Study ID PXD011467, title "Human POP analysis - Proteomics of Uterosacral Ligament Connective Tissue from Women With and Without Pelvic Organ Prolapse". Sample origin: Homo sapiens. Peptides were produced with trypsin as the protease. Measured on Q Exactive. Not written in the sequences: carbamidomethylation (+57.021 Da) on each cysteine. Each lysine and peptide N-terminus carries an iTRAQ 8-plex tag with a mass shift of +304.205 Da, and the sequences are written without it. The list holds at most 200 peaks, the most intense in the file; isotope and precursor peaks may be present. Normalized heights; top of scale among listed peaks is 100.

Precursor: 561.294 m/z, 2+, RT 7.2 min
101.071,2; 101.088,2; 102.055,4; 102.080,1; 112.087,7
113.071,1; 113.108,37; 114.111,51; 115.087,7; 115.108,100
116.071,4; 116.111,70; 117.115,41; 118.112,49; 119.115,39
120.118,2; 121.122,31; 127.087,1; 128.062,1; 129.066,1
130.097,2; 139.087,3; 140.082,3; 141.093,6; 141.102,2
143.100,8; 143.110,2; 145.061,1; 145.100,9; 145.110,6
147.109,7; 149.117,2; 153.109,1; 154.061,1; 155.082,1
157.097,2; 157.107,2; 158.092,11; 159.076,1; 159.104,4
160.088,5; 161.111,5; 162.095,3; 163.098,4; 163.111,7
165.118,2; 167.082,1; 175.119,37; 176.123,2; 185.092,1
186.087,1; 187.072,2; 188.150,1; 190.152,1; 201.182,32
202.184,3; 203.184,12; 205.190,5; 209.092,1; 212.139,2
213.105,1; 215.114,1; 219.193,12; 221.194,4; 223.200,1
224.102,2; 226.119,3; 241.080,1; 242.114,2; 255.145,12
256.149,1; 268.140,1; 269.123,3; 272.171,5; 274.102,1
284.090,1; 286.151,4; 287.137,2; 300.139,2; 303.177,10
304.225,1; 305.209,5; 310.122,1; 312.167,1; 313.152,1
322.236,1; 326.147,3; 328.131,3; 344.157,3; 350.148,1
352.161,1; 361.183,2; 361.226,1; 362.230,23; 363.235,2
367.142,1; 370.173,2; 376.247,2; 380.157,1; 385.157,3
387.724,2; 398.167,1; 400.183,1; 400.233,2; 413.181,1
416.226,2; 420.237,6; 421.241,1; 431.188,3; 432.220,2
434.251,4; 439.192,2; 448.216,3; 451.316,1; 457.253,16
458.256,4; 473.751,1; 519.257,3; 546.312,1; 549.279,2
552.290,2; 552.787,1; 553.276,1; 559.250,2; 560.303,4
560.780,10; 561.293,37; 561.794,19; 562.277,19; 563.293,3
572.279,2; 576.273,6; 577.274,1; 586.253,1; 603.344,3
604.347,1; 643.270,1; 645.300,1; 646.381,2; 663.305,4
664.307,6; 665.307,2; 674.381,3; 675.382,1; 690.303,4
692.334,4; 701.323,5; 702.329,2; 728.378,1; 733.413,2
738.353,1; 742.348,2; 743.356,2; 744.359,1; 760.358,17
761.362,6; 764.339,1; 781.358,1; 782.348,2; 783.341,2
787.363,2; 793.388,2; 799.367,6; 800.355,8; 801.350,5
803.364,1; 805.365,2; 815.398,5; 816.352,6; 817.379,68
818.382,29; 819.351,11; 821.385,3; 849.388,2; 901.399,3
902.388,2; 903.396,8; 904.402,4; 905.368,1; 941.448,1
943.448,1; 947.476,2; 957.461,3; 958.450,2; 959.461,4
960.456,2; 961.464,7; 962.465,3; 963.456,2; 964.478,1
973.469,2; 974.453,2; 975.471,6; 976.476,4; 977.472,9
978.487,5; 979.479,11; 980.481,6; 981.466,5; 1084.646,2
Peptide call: GPSGASGER (99%)
Backbone bonds with an ion: 7 of 8; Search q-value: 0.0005; Measured neutral mass: 1120.573 Da; Specificity: one end was not made by the enzyme; Residues the ladder does not order: G7-E8
Peak labels:
reporter ion 115.108
reporter ion 116.111
reporter ion 114.111
reporter ion 118.112
reporter ion 117.115
reporter ion 119.115
precursor(2+) 561.293
y1 175.119
reporter ion 113.108
reporter ion 121.122
b1 362.230
precursor(2+) M+1 561.794
y8 760.358
y1-17 158.092
imm. R-17 112.087
y8 M+1 761.362
y6 576.273
y2-18 286.151
y7 663.305
imm. E 102.055
y4-17 431.188
y5 519.257
y4 448.216
b5 674.381
y3-17 344.157
b4 603.344
y1-18 157.107
int. PSG-18 224.102
y3 361.183
precursor-18(2+) 552.290
int. PSG 242.114
y8-18 742.348
b1 M+1 363.235
y6-17 559.250
y2-17 287.137
y8-18 M+1 743.356
y1 M+1 176.123
reporter ion 120.118
a5 646.381
b8 947.476
int. PSGA 313.152
y6 M+1 577.274
int. SGE 274.102
b5 M+1 675.382
y8-18 M+2 744.359
b4 M+1 604.347
int. PSGAS 400.183
y7-18 645.300
precursor-18(2+) M+1 552.787